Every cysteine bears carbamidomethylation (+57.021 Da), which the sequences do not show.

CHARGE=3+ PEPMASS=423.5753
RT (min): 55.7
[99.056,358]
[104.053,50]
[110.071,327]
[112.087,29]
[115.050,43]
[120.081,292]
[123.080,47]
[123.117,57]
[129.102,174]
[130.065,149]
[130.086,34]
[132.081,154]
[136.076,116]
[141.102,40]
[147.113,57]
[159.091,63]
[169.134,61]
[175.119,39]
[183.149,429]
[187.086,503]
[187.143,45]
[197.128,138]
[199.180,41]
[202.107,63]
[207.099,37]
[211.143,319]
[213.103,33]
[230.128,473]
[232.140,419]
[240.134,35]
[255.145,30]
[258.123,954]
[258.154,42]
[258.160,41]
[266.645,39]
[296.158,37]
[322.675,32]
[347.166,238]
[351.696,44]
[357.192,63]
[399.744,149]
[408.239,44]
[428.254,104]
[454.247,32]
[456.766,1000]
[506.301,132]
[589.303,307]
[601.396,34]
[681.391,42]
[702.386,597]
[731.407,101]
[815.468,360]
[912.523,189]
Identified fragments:
mz,ion
112.087,imm(R-NH3)
159.091,imm(W)
169.134,internal VP-CO
175.119,y1
183.149,internal PL-CO
197.128,internal VP
211.143,internal PL
230.128,a2
232.140,y2
258.123,b2
347.166,y3
351.696,y5++
357.192,b3
408.239,y6++
454.247,b4
456.766,y7++
506.301,y8++
589.303,y4
681.391,internal PLLK[GG]D
702.386,y5
815.468,y6
912.523,y7
Leading candidate: AWVPLLK[GG]DGR
Chance of being right: 0.99
Runners-up: -
Molecular formula: C58H93N17O15; Matched intensity: 65%; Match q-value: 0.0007; Organism: Mus musculus; Neutral mass: 1267.704 Da; Specificity: one end was not made by the enzyme

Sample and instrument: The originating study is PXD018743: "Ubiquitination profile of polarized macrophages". Species of origin: Mus musculus. Conditions of this sample: material: macrophages; treatment: lipopolysaccharide; extract: K-ε-GG ubiquitin remnant peptide enrichment. Protease used: trypsin. How were the spectra acquired? On Q Exactive, using HCD.